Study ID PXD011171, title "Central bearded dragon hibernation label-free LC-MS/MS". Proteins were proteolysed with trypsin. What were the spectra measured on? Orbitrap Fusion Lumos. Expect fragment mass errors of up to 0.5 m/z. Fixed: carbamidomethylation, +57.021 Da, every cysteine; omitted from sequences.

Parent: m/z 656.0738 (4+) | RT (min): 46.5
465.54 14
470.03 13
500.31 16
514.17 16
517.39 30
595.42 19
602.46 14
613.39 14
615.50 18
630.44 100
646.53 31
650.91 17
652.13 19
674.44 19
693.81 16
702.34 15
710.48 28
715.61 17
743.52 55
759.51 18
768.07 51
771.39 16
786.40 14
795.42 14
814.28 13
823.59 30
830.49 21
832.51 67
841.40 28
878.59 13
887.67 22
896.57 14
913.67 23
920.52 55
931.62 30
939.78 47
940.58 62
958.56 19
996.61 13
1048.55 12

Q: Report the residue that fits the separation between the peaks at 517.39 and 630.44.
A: The residue matching the gap of 113.05 is leucine or isoleucine (L/I), residue mass 113.08.

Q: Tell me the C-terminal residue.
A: Methionine, written M.

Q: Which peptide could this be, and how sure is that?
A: KPYQLISQENENEKPLDSETKM
P(correct): 99%

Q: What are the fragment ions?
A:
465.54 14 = unassigned
470.03 13 = unassigned
500.31 16 = b4-NH3
514.17 16 = unassigned
517.39 30 = b4
595.42 19 = y5
602.46 14 = a5
613.39 14 = b5-NH3
615.50 18 = unassigned
630.44 100 = b5
646.53 31 = y11²⁺
650.91 17 = unassigned
652.13 19 = unassigned
674.44 19 = unassigned
693.81 16 = unassigned
702.34 15 = unassigned
710.48 28 = y6
715.61 17 = unassigned
743.52 55 = b6
759.51 18 = unassigned
768.07 51 = y13²⁺
771.39 16 = unassigned
786.40 14 = unassigned
795.42 14 = unassigned
814.28 13 = unassigned
823.59 30 = y7 or y14-H2O²⁺
830.49 21 = b7
832.51 67 = y14²⁺
841.40 28 = unassigned
878.59 13 = unassigned
887.67 22 = unassigned
896.57 14 = y15²⁺
913.67 23 = unassigned
920.52 55 = y8
931.62 30 = unassigned
939.78 47 = y16²⁺
940.58 62 = unassigned
958.56 19 = b8
996.61 13 = y17²⁺
1048.55 12 = y9 or b18-H2O²⁺

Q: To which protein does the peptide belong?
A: Amino acid transporter (SLC1A3, A0A6J0TUR8), residues 522 to 543.

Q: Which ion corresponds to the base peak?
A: The signal at m/z 630.44 corresponds to b5, namely the first 5 residues (KPYQL), charge 1+.

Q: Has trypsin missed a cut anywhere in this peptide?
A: 1, namely after K21.